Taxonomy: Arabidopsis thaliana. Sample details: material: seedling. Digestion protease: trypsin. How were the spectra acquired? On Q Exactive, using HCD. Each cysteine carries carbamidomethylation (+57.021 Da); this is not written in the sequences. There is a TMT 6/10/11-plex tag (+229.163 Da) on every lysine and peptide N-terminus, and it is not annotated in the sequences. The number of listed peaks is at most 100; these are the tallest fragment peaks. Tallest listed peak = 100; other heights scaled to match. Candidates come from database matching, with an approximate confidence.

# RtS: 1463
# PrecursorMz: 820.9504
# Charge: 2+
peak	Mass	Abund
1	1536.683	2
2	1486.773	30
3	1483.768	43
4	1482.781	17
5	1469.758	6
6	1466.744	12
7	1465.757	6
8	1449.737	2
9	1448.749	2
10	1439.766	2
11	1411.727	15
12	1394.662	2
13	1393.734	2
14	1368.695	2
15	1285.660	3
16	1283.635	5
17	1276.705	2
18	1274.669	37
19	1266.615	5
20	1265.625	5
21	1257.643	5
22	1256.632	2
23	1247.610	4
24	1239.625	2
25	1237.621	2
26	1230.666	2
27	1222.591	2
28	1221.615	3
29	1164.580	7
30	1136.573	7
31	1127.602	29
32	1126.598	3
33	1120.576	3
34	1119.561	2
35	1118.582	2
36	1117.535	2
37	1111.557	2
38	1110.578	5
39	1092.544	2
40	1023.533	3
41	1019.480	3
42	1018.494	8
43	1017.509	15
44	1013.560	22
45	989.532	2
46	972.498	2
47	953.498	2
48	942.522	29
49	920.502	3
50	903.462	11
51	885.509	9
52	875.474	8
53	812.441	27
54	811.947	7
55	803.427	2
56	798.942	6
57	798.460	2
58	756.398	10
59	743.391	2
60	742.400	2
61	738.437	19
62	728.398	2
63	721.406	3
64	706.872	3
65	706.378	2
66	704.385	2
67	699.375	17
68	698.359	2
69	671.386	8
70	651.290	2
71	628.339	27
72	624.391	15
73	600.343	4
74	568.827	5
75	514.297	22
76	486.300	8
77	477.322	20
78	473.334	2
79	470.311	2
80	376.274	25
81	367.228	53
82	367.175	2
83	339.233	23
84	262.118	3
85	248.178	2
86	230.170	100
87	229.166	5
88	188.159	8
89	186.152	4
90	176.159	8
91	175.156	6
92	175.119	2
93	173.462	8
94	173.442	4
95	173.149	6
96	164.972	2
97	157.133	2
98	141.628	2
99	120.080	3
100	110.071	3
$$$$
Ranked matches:
1. HFNAGFNFTK [99%]
Mods: only the fixed ones
Precursor mass error: -0.9 ppm
Bonds covered: 9 of 9
Identified fragments: H immonium at 110.071; F immonium at 120.080; cleaved tag at 230.170; int. FN at 262.118; a1 at 339.233; b1 at 367.228; y1 at 376.274; y2 at 477.322; a2 at 486.300; b2 at 514.297; a3 at 600.343; y3 at 624.391; b3 at 628.339; b4 at 699.375; y4-17 at 721.406; a5 at 728.398; y4 at 738.437; b5 at 756.398; precursor-18(2+) at 811.947; precursor-17(2+) at 812.441; a6 at 875.474; y5 at 885.509; b6 at 903.462; y6 at 942.522; y7 at 1013.560; b7 at 1017.509; y8-17 at 1110.578; y8 at 1127.602; b8 at 1164.580; a9 at 1237.621; b9-18 at 1247.610; y9-17 at 1257.643; b9 at 1265.625; y9 at 1274.669